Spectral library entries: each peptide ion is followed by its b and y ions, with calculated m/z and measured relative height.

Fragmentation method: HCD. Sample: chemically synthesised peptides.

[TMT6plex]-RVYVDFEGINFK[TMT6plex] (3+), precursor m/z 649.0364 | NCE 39
193.639|5 [b1^2+]
243.174|2 [b2^2+]
262.176|1 [y2^2+]
324.705|6 [b3^2+]
374.239|3 [b4^2+]
376.276|44 [y1]
386.271|7 [b1]
431.753|100 [b5^2+]
485.340|1 [b2]
505.287|8 [b6^2+]
523.344|29 [y2]
569.808|15 [b7^2+]
598.319|20 [b8^2+]
637.387|37 [y3]
711.883|2 [b10^2+]
747.471|6 [b4]
750.471|4 [y4]
807.493|10 [y5]
862.498|37 [b5]
936.535|3 [y6]
1009.567|4 [b6]
1083.604|2 [y7]
1138.609|11 [b7]
1195.631|17 [b8]
1198.631|1 [y8]
1422.758|1 [b10]

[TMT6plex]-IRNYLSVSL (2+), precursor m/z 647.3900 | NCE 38
132.102|22 [y1]
219.134|64 [y2]
318.202|2 [y3]
343.254|5 [b1]
388.734|18 [b4^2+]
445.276|27 [b5^2+]
488.793|100 [b6^2+]
499.355|4 [b2]
538.327|37 [b7^2+]
581.843|33 [b8^2+]
613.398|4 [b3]
776.462|5 [b4]
889.546|7 [b5]
951.526|2 [y8]
976.578|24 [b6]
1075.646|6 [b7]
1162.678|2 [b8]

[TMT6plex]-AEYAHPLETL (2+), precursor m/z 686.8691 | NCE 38
132.102|6 [y1]
233.150|8 [y2]
301.207|6 [b1]
362.192|3 [y3]
401.208|100 [b5^2+]
430.250|18 [b2]
449.735|18 [b6^2+]
506.277|17 [b7^2+]
570.798|17 [b8^2+]
572.329|10 [y5]
593.313|28 [b3]
621.322|3 [b9^2+]
664.350|93 [b4]
801.409|40 [b5]

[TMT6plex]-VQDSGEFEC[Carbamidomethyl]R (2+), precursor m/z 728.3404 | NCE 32
175.119|34 [y1]
329.239|56 [b1]
335.150|100 [y2]
457.297|20 [b2]
464.192|4 [y3]
572.324|99 [b3]
611.261|30 [y4]
659.356|11 [b4]
716.378|11 [b5]
740.303|2 [y5]
797.325|7 [y6]
845.420|54 [b6]
884.357|86 [y7]
992.489|22 [b7]
999.384|13 [y8]
1121.531|45 [b8]
1127.442|30 [y9]
1281.562|11 [b9]

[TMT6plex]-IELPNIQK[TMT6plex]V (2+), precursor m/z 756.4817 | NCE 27
343.254|51 [b1]
464.295|5 [y6^2+]
472.297|64 [b2]
475.344|15 [y2]
520.837|4 [y7^2+]
585.381|100 [b3]
603.403|17 [y3]
697.942|68 [b8^2+]
716.487|4 [y4]
796.477|8 [b5]
830.530|5 [y5]
909.561|9 [b6]
927.582|88 [y6]
1037.619|7 [b7]
1040.667|25 [y7]
1169.709|29 [y8]

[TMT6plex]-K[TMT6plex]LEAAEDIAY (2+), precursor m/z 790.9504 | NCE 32
182.081|3 [y1]
253.118|2 [y2]
486.318|3 [b5^2+]
550.839|6 [b6^2+]
587.428|1 [b1]
608.353|100 [b7^2+]
664.895|19 [b8^2+]
700.414|13 [b9^2+]
829.555|1 [b3]
1215.698|5 [b7]

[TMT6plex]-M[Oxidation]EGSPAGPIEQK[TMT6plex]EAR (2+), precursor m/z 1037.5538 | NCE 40
175.119|53 [y1]
246.156|59 [y2]
375.199|8 [y3]
377.206|13 [b1]
506.248|6 [b2]
563.270|7 [b3]
600.351|9 [y8^2+]
628.862|12 [y9^2+]
650.302|10 [b4]
712.907|41 [y11^2+]
732.457|18 [y4]
756.423|8 [y12^2+]
784.933|15 [y13^2+]
849.455|7 [y14^2+]
860.515|67 [y5]
989.558|21 [y6]
1102.642|6 [y7]
1199.695|36 [y8]
1256.716|53 [y9]
1327.753|16 [y10]
1424.806|100 [y11]
1511.838|16 [y12]
1568.859|42 [y13]
1697.902|22 [y14]